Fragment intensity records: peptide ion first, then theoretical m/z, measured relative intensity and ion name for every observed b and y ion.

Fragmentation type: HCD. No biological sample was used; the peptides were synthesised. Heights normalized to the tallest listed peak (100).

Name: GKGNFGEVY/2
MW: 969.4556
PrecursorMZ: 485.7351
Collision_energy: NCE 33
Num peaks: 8
182.081 100 y1
186.124 7 b2
281.150 16 y2
357.188 7 b4
504.257 9 b5
561.278 8 b6
690.321 43 b7
789.389 19 b8

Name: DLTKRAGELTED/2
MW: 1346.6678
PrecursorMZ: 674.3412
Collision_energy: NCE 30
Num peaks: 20
134.045 6 y1
229.118 38 b2
263.087 25 y2
330.166 12 b3
364.135 30 y3
436.235 12 b8(2+)
477.219 7 y4
492.777 20 b9(2+)
543.301 44 b10(2+)
560.286 20 y10(2+)
607.822 100 b11(2+)
614.362 12 b5
616.828 57 y11(2+)
742.421 9 b7
871.463 43 b8
890.421 16 y8
984.547 52 b9
1018.516 18 y9
1085.595 26 b10
1119.564 24 y10

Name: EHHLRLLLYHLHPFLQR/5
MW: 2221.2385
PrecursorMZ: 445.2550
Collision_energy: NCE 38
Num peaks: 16
175.119 64 y1
267.109 23 b2
303.178 32 y2
330.695 14 y5(2+)
337.180 9 b5(2+)
393.722 14 b6(2+)
404.168 5 b3
416.262 82 y3
450.264 14 b7(2+)
506.806 9 b8(2+)
563.330 100 y4
660.383 55 y5
797.442 14 y6
899.521 9 b7
1012.605 9 b8
1175.668 14 b9

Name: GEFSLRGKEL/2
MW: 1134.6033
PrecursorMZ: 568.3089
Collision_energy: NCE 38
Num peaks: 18
132.102 18 y1
187.071 46 b2
261.145 1 y2
334.140 7 b3
358.227 2 y6(2+)
389.239 3 y3
401.743 4 y7(2+)
421.172 4 b4
446.261 5 y4
475.277 12 y8(2+)
502.762 20 b9(2+)
602.362 19 y5
715.446 26 y6
747.378 3 b7
802.478 100 y7
875.473 31 b8
949.547 75 y8
1004.516 6 b9

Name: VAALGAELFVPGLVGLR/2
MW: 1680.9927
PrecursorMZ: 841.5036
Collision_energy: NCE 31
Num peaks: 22
171.113 21 b2
175.119 4 y1
242.150 54 b3
345.224 6 y3
355.234 5 b4
412.255 6 b5
444.293 4 y4
483.293 6 b6
557.377 1 y5
612.335 14 b7
614.398 3 y6
711.451 100 y7
725.419 7 b8
810.520 35 y8
872.488 5 b9
957.588 59 y9
971.556 1 b10
1070.672 31 y10
1199.715 24 y11
1270.752 12 y12
1327.773 32 y13
1440.857 3 y14

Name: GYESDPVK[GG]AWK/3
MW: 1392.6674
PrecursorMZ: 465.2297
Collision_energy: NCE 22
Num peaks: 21
147.113 14 y1
221.092 40 b2
323.687 4 y4(2+)
333.192 15 y2
350.135 8 b3
404.229 24 y3
421.748 100 y6(2+)
437.167 2 b4
479.261 10 y7(2+)
495.730 2 b8(2+)
522.777 30 y8(2+)
552.194 9 b5
587.299 81 y9(2+)
646.367 42 y4
649.246 8 b6
668.830 2 y10(2+)
745.436 5 y5
748.315 4 b7
842.488 19 y6
957.515 5 y7
1044.547 1 y8

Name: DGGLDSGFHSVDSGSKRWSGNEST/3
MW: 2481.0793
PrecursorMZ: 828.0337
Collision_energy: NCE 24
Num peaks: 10
230.077 38 b3
343.161 25 b4
458.188 25 b5
648.302 50 y12(2+)
798.866 25 y15(2+)
867.396 25 y16(2+)
969.440 38 y18(2+)
1012.956 75 y19(2+)
1070.470 100 y20(2+)
1138.502 25 b22(2+)

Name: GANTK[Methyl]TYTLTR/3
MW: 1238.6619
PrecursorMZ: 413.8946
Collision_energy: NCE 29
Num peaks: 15
129.066 21 b2
175.119 12 y1
276.167 19 y2
389.251 23 y3
448.764 12 y7(2+)
486.267 1 b5
490.298 36 y4
499.287 28 y8(2+)
556.309 100 y9(2+)
587.315 7 b6
653.362 12 y5
750.378 3 b7
754.409 24 y6
851.426 1 b8
896.520 5 y7

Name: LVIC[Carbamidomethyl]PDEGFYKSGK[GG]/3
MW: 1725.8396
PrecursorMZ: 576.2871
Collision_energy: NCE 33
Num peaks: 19
213.160 100 b2
261.156 21 y1
318.177 12 y2
326.244 13 b3
405.209 22 y3
422.222 3 y6(2+)
486.274 8 b4
533.304 35 y4
621.293 66 y10(2+)
696.367 46 y5
698.354 3 b6
701.309 42 y11(2+)
843.436 28 y6
884.418 5 b8
900.457 37 y7
1029.500 19 y8
1031.487 4 b9
1144.527 18 y9
1241.580 53 y10

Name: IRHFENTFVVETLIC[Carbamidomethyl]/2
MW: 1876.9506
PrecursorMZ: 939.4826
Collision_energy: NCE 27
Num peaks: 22
179.048 72 y1
270.192 5 b2
292.133 65 y2
405.217 10 y3
506.264 3 y4
523.264 22 b8(2+)
572.799 47 b9(2+)
622.333 40 b10(2+)
635.307 5 y5
683.362 3 b5
686.854 58 b11(2+)
737.378 100 b12(2+)
793.920 33 b13(2+)
850.462 23 b14(2+)
898.453 7 b7
1045.521 15 b8
1144.590 33 b9
1243.658 28 b10
1372.701 13 b11
1473.749 10 b12
1586.833 20 b13
1699.917 7 b14

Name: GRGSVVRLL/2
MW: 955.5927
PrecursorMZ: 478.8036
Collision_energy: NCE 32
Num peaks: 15
132.102 45 y1
214.130 17 b2
245.186 12 y2
278.664 5 b6(2+)
356.714 69 b7(2+)
358.183 2 b4
401.287 10 y3
413.256 10 b8(2+)
450.293 5 y8(2+)
457.252 31 b5
500.355 19 y4
556.320 26 b6
599.424 12 y5
686.456 17 y6
743.477 100 y7

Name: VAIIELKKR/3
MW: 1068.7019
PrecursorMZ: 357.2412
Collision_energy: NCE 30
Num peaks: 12
171.113 21 b2
175.119 20 y1
272.700 10 y4(2+)
303.214 14 y2
337.221 9 y5(2+)
393.763 83 y6(2+)
431.309 23 y3
450.305 29 y7(2+)
485.824 45 y8(2+)
544.393 47 y4
673.436 100 y5
786.520 72 y6

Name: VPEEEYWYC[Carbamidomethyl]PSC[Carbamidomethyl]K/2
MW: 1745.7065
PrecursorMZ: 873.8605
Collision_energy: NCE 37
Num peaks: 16
147.113 7 y1
197.128 15 b2
307.143 34 y2
326.171 6 b3
394.175 24 y3
455.214 7 b4
491.228 100 y4
584.256 7 b5
651.259 39 y5
814.322 26 y6
933.399 2 b7
1000.402 20 y7
1163.465 10 y8
1292.507 4 y9
1421.550 4 y10
1550.593 4 y11